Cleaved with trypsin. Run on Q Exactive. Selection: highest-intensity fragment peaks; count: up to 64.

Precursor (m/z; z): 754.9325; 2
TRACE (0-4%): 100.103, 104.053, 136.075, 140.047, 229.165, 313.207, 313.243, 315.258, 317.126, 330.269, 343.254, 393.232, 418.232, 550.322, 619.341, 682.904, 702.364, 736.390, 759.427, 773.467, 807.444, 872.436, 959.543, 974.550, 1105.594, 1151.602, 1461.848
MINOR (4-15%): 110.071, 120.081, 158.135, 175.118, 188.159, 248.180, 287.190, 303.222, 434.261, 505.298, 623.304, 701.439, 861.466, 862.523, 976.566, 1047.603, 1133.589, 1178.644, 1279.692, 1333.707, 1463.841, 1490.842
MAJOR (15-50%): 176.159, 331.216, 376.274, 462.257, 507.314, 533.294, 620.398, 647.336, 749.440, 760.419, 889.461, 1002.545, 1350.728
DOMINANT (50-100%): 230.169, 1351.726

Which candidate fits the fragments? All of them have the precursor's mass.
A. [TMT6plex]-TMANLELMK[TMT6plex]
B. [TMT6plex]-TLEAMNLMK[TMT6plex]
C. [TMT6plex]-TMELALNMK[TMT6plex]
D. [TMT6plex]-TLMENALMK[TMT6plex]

Option A. b and y ions matched in the spectrum: 16 for A, 9 for B, 8 for C and 9 for D.

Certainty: 99%
Annotation:
cleaved tag: 230.169
y1: 376.274
b6: 889.461
b1: 331.216
b4: 647.336
y2: 507.314
b7: 1002.545
y3: 620.398
b2: 462.257
y4: 749.440
b5: 760.419
b3: 533.294
b8: 1133.589
y6: 976.566
y8: 1178.644
y7: 1047.603
y5: 862.523
a1: 303.222
a2: 434.261
a6: 861.466
a3: 505.298
a4: 619.341
a7: 974.550
y6-NH3: 959.543
int(MAN): 317.126
a8: 1105.594
b6-NH3: 872.436
Imm-M: 104.053